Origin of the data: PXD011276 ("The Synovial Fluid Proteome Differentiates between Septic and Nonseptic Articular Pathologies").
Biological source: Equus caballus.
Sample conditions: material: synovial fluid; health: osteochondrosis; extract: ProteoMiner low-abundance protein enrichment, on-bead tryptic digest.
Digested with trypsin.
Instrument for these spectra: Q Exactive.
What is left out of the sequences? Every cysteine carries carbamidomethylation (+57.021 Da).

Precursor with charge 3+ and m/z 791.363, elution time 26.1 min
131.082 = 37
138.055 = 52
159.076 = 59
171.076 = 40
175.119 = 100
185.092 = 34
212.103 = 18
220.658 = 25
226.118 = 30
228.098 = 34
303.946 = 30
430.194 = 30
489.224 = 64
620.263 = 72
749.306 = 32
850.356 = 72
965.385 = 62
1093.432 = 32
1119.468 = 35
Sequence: GTSTTPGRPNPGGVQDTEMGPCR - 90%
PTMs: only the fixed ones; Bond coverage: 8 of 22; Peptide ends: one end was not made by the enzyme
Fragment assignments: 131.08 (a(2)), 159.08 (b(2)), 175.12 (y(1)), 212.10 (int(PN)), 228.10 (b(3)-H2O), 430.19 (b(5)-H2O), 489.22 (y(4)), 620.26 (y(5)), 749.31 (y(6)), 850.36 (y(7)), 965.39 (y(8)), 1093.43 (y(9))